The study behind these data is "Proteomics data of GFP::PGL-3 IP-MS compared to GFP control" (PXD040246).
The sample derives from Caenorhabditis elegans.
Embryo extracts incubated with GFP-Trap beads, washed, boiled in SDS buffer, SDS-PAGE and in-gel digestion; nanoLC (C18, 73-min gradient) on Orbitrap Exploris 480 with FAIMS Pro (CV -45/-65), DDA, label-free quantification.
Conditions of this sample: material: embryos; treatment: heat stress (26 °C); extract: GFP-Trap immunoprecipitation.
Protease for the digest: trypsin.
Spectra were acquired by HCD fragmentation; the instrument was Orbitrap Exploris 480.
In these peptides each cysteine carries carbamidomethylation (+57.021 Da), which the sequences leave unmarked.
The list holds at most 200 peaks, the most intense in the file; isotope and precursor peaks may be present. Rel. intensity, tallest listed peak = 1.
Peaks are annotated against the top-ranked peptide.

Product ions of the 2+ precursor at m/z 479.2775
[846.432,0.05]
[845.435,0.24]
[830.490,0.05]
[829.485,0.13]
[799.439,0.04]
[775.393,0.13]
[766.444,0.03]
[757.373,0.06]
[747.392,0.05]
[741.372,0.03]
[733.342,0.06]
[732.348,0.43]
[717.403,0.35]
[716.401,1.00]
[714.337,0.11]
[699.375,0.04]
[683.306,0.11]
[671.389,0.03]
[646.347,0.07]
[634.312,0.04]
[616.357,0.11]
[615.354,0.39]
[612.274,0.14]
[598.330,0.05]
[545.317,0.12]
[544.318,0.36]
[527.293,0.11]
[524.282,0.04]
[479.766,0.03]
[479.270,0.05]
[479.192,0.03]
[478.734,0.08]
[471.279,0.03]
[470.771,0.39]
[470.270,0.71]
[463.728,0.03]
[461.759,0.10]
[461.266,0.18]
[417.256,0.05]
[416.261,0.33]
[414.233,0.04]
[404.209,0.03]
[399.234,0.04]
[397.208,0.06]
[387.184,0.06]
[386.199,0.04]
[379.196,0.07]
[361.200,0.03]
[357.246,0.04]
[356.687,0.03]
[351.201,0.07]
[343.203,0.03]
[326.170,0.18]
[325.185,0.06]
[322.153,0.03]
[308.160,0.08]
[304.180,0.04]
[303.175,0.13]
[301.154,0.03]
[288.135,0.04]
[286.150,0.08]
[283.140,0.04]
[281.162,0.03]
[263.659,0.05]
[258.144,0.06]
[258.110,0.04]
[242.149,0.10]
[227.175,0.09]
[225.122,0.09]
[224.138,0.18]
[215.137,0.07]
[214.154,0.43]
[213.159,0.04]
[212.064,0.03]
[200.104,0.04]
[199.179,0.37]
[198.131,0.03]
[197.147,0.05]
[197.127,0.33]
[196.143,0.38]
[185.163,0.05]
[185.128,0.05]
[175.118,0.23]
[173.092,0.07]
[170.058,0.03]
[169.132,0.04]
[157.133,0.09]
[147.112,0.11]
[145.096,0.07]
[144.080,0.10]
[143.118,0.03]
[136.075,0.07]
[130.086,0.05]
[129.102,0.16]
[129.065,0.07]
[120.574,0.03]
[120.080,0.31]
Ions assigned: 175.12: y1 | 303.18: y2 | 416.26: y3 | 544.32: y4 | 615.35: y5 | 716.40: y6 | 829.49: y7 | 242.15: b2 | 414.23: b4 | 286.15: y2-NH3 | 399.23: y3-NH3 | 527.29: y4-NH3 | 598.33: y5-NH3 | 699.38: y6-NH3 | 224.14: b2-H2O | 225.12: b2-NH3 | 325.19: b3-H2O | 326.17: b3-NH3 | 397.21: b4-NH3 | 524.28: b5-H2O | 214.15: a2 | 470.27: parent-H2O++ | 145.10: int. TA-CO | 173.09: int. TA | 197.13: int. LT-H2O | 200.10: int. AQ | 215.14: int. LT | 198.13: int. LT-H2O isotope | 304.18: y2 isotope | 470.77: parent-H2O++ isotope | 545.32: y4 isotope | 616.36: y5 isotope | 717.40: y6 isotope | 830.49: y7 isotope
Best candidate: QLTAQLQR
Probability: 99%
Could also be: none close
PTMs: none | Molecular formula: C40H72N14O13 | Calculated monoisotopic mass: 956.5403 Da | Precursor error: +0.1 ppm | Cleavages seen: 7 of 7 | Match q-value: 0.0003 | Protein's organism: Caenorhabditis elegans | Precursor neutral mass: 956.540 Da | Order taken from the database: none